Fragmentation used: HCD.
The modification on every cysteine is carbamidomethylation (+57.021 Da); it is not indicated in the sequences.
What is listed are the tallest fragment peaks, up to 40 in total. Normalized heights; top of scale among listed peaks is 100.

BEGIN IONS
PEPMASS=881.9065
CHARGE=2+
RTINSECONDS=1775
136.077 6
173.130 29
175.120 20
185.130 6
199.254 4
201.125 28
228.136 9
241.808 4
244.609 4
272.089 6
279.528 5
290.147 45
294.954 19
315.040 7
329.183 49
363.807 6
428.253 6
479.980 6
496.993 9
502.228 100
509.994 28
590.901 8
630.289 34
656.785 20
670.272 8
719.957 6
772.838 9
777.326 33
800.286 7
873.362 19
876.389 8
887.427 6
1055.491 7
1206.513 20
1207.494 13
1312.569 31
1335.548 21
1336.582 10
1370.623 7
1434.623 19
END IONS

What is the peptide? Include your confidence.
TVQVESNEVM(+15.99)GAPDDR
Confidence: secure, 99%

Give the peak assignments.
175.120,y1
290.147,y2
502.228,y4
630.289,y6
777.326,y7
876.389,y8
1206.513,y11
1335.548,y12
1434.623,y13
201.125,b2
329.183,b3
428.253,b4
1370.623,y13-CH4SO
772.838,y14-H2O(2+)
173.130,a2
228.136,internal-VQ